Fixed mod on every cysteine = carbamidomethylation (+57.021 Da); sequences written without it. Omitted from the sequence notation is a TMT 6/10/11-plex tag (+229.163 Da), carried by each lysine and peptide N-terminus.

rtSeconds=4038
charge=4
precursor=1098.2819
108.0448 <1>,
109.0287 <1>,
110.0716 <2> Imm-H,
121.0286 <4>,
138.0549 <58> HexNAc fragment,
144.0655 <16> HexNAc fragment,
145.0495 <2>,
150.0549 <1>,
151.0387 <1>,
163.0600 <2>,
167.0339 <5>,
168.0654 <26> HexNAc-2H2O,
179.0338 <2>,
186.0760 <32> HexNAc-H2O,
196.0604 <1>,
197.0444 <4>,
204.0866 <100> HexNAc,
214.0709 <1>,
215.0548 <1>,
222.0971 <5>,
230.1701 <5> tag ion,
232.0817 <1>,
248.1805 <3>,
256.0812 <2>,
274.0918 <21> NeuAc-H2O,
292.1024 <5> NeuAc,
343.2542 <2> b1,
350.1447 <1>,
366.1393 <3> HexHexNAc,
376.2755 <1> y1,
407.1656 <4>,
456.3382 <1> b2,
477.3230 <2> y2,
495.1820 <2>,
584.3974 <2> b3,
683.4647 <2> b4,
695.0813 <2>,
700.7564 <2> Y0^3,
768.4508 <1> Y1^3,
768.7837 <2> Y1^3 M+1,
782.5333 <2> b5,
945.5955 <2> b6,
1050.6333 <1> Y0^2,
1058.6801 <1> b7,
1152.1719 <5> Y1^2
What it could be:
- LLQVVYLHSNNITK carrying about 2288 Da of N-glycan of unsettled composition, taking the precursor as the M+2 isotope peak, 0.90

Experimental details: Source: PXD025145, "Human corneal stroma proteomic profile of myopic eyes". The specimen is from Homo sapiens. Sample conditions: run type: fraction series; material: corneal stroma tissue (surgical lenticule); clinical group: myopia; tmt channels: low myopia (3 pools) and high myopia (3 pools); fraction: fraction 14. Digestion was done with trypsin. The fragmentation method was HCD, and the measurements were made on Q Exactive.